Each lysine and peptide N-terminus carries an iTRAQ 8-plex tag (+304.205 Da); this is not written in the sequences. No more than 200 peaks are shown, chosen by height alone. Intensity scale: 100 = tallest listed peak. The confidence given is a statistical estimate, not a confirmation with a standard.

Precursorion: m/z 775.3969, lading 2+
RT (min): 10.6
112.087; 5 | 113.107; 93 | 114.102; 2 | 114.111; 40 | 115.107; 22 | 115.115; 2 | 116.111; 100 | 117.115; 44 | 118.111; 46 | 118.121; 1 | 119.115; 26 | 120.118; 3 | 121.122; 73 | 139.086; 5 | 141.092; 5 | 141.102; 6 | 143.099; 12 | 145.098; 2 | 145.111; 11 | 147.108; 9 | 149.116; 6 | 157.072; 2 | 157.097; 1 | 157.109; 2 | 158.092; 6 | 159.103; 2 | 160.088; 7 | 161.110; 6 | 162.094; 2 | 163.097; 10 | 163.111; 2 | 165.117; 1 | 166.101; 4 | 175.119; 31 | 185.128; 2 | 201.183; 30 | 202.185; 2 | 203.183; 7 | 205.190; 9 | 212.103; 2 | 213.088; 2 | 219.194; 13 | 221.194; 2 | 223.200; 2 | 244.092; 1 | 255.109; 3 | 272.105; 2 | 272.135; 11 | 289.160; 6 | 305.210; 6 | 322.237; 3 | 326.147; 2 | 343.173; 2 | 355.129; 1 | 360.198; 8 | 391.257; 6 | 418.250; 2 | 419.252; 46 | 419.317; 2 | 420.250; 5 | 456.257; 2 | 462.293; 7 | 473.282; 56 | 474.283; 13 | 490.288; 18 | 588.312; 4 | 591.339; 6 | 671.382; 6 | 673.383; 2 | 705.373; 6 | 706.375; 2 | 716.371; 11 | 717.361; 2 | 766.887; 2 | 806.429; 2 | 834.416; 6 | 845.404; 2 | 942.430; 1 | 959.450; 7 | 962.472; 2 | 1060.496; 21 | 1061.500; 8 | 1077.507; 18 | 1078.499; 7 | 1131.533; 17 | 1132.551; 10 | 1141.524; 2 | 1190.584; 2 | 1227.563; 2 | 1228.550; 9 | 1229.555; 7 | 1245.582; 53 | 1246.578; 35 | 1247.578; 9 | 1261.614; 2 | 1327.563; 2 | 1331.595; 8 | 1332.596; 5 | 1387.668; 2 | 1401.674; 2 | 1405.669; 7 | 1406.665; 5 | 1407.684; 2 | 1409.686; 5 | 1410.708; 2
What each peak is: R-NH3 immonium at 112.09, tag reporter at 113.11, tag reporter at 114.10, tag reporter at 114.11, tag reporter at 115.11, tag reporter at 115.12, tag reporter at 116.11, tag reporter at 117.12, tag reporter at 118.11, tag reporter at 118.12, tag reporter at 119.12, tag reporter at 120.12, tag reporter at 121.12, y1-H2O at 157.11, y1-NH3 at 158.09, y1 at 175.12, LA internal at 185.13, NE internal at 244.09, y2-NH3 at 272.14, y2 at 289.16, whole tag at 305.21, y3-NH3 at 343.17, y3 at 360.20, a1 at 391.26, b1 at 419.25, y4-NH3 at 456.26, a2 at 462.29, y4 at 473.28, y4 13C at 474.28, b2 at 490.29, y5 at 588.31, b3 at 591.34, b4 at 705.37, b4 13C at 706.38, y6 at 716.37, precursor-NH3²⁺ at 766.89, a5 at 806.43, b5 at 834.42, y7 at 845.40, y8-NH3 at 942.43, y8 at 959.45, b6 at 962.47, y9 at 1060.50, y9 13C at 1061.50, b7 at 1077.51, y10 at 1131.53, b8 at 1190.58, b9 at 1261.61
Possible sequences:
#1 NATNEQDLANR | 99%
Modified residues: only the fixed ones; Chemical formula: C55[13C]7H104N21[15N]O24; Precursor mass error: -0.4 ppm; Matched intensity: 69%; Bonds covered: 10 of 10; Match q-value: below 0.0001

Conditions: The sample under study is from Acanthochromis polyacanthus. Experimental condition: material: whole brain; time: juvenile, 5 weeks old; extract: protein, tryptic peptides, SCX fractionated; mixed channels: control and elevated CO2 (short-term, long-term, inter-generational) for sensitive and tolerant parental phenotypes. Digestion protease: trypsin. Instrument used: Q Exactive HF.